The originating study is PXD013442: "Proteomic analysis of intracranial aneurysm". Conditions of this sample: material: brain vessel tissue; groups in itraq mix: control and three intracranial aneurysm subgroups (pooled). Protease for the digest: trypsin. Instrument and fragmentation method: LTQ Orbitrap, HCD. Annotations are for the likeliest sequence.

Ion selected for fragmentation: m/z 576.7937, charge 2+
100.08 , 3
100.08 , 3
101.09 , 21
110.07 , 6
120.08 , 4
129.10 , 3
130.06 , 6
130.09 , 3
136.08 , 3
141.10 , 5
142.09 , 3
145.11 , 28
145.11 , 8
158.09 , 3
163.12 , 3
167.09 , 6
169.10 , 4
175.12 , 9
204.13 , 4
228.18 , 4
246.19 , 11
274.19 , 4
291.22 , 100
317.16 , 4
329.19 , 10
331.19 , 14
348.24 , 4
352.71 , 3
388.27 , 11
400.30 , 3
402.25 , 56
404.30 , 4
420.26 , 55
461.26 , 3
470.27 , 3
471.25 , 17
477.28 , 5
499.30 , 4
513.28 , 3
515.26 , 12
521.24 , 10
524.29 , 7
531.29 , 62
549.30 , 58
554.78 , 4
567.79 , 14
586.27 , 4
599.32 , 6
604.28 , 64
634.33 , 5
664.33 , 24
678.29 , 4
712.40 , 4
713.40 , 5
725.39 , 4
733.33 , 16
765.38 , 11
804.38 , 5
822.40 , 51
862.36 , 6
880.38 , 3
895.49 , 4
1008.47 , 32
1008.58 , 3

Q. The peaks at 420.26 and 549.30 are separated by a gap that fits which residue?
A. Between the peaks lies a gap of 129.04, matching glutamate (E), for which the residue mass is 129.04.

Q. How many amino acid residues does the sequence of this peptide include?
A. Number of residues: 7.

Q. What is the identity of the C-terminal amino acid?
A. Lysine (K)

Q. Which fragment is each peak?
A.
| m/z | ion |
|---|---|
| 291.22 | y1 +K[iTRAQ4plex] |
| 420.26 | y2 +E |
| 549.30 | y3 +E |
| 664.33 | y4 +D |
| 765.38 | y5 +T |
| 822.40 | y6 +G |
| 331.19 | b1 +[iTRAQ4plex]-W |
| 604.28 | b4 +GTD |
| 733.33 | b5 +E |
| 862.36 | b6 +E |
| 274.19 | y1-NH3 |
| 402.25 | y2-H2O |
| 531.29 | y3-H2O |
| 804.38 | y6-H2O |
| 471.25 | b3-H2O |
| 586.27 | b4-H2O |
| 461.26 | a3 |
| 567.79 | p-H2O(2+) |
| 145.11 | cleaved tag |

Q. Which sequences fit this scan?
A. [iTRAQ4plex]-WGTDEEK[iTRAQ4plex]
Confidence: very strong, 99%

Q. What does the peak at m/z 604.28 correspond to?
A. The annotation at m/z 604.28 is b4, which stands for the first 4 residues (WGTD), charge 1+.

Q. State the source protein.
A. Annexin A5 (ANXA5, P08758), residues 187 to 193.